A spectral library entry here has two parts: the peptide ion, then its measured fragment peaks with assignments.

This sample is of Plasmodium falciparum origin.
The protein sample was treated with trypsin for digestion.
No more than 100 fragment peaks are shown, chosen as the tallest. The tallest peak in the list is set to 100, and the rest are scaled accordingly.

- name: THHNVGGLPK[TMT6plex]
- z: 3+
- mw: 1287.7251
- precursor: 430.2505
m/e	rel. int.	label
102.092	1.1
110.071	29.3	imm. H
112.087	1.1
115.050	1.9	GG internal
116.071	1.1
132.069	1.4
138.066	1.1
143.118	3.8
156.076	1.9
158.092	1.6
167.081	1.0
174.087	1.2
175.119	9.6
175.156	3.4
177.099	1.3
186.123	3.5
188.160	1.6
195.087	3.4
224.114	1.3	HN-CO internal
229.167	2.0
230.170	43.1	whole tag
234.099	2.0
236.666	3.1
237.168	61.7	y2²⁺
239.113	10.2	b2
241.193	3.5
245.611	7.5	b4²⁺
247.196	10.0
248.180	20.7
252.109	13.0	HN internal
259.134	1.1
272.635	1.5
273.212	1.7
274.186	1.7
275.124	1.5	HH internal
281.148	16.5
285.109	1.0
287.191	1.0
288.203	3.2
289.874	3.5
290.673	1.0
295.145	1.4	b5²⁺
309.658	3.2
314.135	1.3
317.202	6.6
322.025	1.0
323.181	1.1
323.656	4.2	b6²⁺
330.270	1.5
331.217	2.0
333.167	2.0
338.169	3.8
341.222	2.0
343.162	1.8	b7-H2O²⁺
343.653	1.5	b7-NH3²⁺
344.186	1.4
351.177	1.8	HNV internal
352.166	4.0	b7²⁺
358.162	3.8	b3-H2O
366.012	1.5
366.201	1.8
369.903	8.9
370.208	2.1
371.156	1.2
376.172	9.3	b3
376.275	59.0	y1
386.259	2.1
387.915	1.4
401.287	1.5
402.290	1.7
407.799	3.9
408.752	17.3
417.162	3.3
421.278	5.3
462.221	1.6	a4
465.219	8.6
472.204	1.4	b4-H2O
472.326	2.0
473.328	100.0	y2
480.312	1.1
490.216	11.3	b4
516.231	1.8
530.329	4.3
561.289	1.5	a5
565.848	4.8
566.276	1.6
566.349	7.9
589.283	4.4	b5
602.277	1.4
612.262	1.9
630.273	5.5
658.379	4.5
659.370	1.3
661.377	1.1
675.333	1.8	a7
685.313	1.5	b7-H2O
700.455	1.7	y5
703.324	15.0	b7
755.401	4.3
936.367	1.1
How sure: confident, 99%

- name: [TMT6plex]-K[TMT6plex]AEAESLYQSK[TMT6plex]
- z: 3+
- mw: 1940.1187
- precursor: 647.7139
m/e	rel. int.	label
101.071	4.6	imm. Q
110.071	14.3
136.075	35.3	imm. Y
157.132	3.0
158.129	2.4
173.128	3.0	SL-CO internal
175.119	2.1
175.156	7.6
181.097	5.1
188.159	4.7
201.123	2.3	SL internal
220.150	2.3
230.170	52.0	whole tag
232.157	2.3	y2²⁺
247.196	3.3
248.180	3.3
249.159	2.7
280.220	5.8
287.181	6.3	y3-H2O²⁺
292.128	4.5	YQ internal
294.217	5.1	b1²⁺
300.686	6.5
306.183	3.0
307.181	4.5
315.738	4.9
329.735	4.8	b2²⁺
345.197	2.0
376.275	27.4	y1
380.259	12.7
393.756	2.4
394.257	32.3	b3²⁺
415.778	8.5
418.214	2.8
429.775	14.0	b4²⁺
430.307	2.0
431.302	3.0
462.304	2.1
463.307	61.5	y2
470.258	2.4
477.322	2.6
478.293	2.3
478.628	2.9
480.299	22.9
493.795	4.5
494.297	60.0	b5²⁺
515.818	2.7
522.808	3.7
523.815	20.2
528.807	23.4	b6-H2O²⁺
531.333	3.2
537.312	6.7
537.812	100.0	b6²⁺
571.352	5.4
573.355	4.6	y3-H2O
574.338	14.1	y3-NH3
579.854	2.4
580.357	26.9
585.349	18.8	b7-H2O²⁺
587.427	5.8	b1
591.365	43.5	y3
593.855	3.7
594.354	52.2	b7²⁺
615.875	30.2
630.390	2.6
641.708	10.1	prec-H2O³⁺
642.039	16.2	prec-NH3³⁺
661.888	7.4
675.885	18.4	b8²⁺
684.399	5.5
687.422	3.8
725.918	3.7
739.915	10.7	b9²⁺
754.428	40.6	y4
787.506	5.5	b3
830.459	2.9
856.484	5.1
858.543	4.5	b4
867.511	8.0	y5
883.496	4.0
883.993	8.8
892.000	2.1
892.502	36.4
893.002	51.8
918.491	2.2
954.543	10.8	y6
959.590	3.0	a5
987.585	10.9	b5
1046.623	3.1	a6
1056.605	4.2	b6-H2O
1073.622	2.1
1074.618	14.8	b6
1083.585	3.2	y7
1154.624	4.4	y8
1159.703	4.5	a7
1169.689	2.7	b7-H2O
1187.701	8.6	b7
1350.764	5.2	b8
1354.702	3.0	y10
1626.872	4.8
1628.870	3.9
How sure: confident, 99%